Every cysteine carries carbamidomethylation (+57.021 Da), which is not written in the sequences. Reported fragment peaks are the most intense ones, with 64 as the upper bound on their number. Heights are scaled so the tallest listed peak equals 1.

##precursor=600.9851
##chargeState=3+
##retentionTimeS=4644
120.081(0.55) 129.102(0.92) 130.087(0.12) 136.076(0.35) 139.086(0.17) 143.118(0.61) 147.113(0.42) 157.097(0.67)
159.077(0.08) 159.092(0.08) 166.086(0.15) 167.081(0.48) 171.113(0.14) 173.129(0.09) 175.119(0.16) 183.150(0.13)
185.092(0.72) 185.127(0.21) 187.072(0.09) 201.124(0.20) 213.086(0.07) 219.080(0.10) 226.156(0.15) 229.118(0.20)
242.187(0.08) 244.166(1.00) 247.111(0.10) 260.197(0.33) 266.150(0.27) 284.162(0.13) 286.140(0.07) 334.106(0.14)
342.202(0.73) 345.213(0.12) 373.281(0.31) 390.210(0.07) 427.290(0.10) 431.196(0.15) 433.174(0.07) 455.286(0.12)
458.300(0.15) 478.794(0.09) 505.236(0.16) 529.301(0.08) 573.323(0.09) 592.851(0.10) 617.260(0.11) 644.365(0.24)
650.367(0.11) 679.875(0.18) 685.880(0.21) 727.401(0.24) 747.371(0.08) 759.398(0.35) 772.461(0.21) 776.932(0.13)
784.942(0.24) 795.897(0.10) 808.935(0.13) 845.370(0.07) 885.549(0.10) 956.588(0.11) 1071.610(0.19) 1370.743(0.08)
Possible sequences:
1) [+26.0157]-ASVM[+15.9949]ADIDALKADITPK (confidence 0.90)
Monoisotopic mass: 1799.9339 Da; Mass error: -0.2 ppm; Cleavages seen: 15 of 16; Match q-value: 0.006; Source protein: Apolipoprotein A-I (LOC127362115, A0A8P4GDQ8); Position in protein: 104-120; Observed mass: 1799.933 Da
Peak annotations:
- 129.102: y1-H2O
- 130.087: y1-NH3
- 147.113: y1
- 157.097: a2
- 159.077: int(AD-CO)
- 167.081: b2-H2O
- 185.092: b2
- 185.127: int(AL)
- 187.072: int(AD)
- 201.124: int(DI-CO)
- 219.080: int(M[+15.9949]A)
- 226.156: y2-H2O
- 229.118: int(DI)
- 242.187: int(LK)
- 244.166: y2
- 247.111: int(VM[+15.9949])
- 266.150: b3-H2O
- 284.162: b3
- 334.106: int(M[+15.9949]AD)
- 345.213: y3
- 431.196: b4
- 433.174: int(VM[+15.9949]AD)
- 458.300: y4
- 478.794: y9²⁺
- 573.323: y5
- 592.851: y11²⁺
- 617.260: b6
- 644.365: y6
- 650.367: y12²⁺
- 685.880: y13²⁺
- 727.401: y14-CH4SO²⁺
- 759.398: y14²⁺
- 772.461: y7
- 776.932: y15-CH4SO²⁺
- 808.935: y15²⁺
- 845.370: b8
- 885.549: y8
- 956.588: y9
- 1071.610: y10
- 1370.743: y13

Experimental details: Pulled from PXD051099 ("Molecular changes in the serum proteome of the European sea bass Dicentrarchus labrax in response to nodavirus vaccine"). Organism: Dicentrarchus labrax. Sample conditions: material: blood serum. enzyme=trypsin. Instrument = Orbitrap Exploris 480.